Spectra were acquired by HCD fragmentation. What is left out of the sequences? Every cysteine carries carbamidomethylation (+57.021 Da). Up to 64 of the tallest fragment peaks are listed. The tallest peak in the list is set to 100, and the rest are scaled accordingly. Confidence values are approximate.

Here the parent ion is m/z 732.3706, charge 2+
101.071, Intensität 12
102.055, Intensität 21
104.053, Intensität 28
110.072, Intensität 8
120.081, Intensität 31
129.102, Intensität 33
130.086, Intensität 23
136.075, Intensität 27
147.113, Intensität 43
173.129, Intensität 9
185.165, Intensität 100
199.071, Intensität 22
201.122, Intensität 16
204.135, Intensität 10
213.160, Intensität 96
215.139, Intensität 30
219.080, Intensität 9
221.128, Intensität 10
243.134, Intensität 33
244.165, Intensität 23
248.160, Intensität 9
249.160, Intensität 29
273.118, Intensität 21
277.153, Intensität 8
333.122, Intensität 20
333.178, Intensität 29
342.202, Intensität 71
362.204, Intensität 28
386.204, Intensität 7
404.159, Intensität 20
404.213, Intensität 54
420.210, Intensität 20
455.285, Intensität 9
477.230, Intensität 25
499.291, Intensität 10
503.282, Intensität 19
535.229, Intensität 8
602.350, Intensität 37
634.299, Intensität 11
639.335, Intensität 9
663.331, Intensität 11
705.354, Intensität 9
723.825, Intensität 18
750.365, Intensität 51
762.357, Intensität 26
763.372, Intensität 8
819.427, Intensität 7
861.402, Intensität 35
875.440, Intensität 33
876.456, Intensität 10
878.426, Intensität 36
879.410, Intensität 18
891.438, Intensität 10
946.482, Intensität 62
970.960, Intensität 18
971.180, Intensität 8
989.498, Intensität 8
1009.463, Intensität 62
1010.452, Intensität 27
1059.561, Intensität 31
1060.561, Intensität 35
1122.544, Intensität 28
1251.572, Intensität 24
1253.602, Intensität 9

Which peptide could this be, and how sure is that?
- VLELMQSSVDNTK: 90%

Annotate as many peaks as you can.
185.165  a2+
213.160  b2+
342.202  b3+
1009.463  y9+
750.365  y7+
147.113  y1+
878.426  y8+
861.402  y8-NH3+
129.102  y1-H2O+
243.134  internal LE
215.139  internal LE-CO
104.053  M immonium
362.204  y3+
1122.544  y10+
477.230  y4+
130.086  y1-NH3+
102.055  E immonium
101.071  Q immonium
663.331  y6+
455.285  b4+
248.160  y2+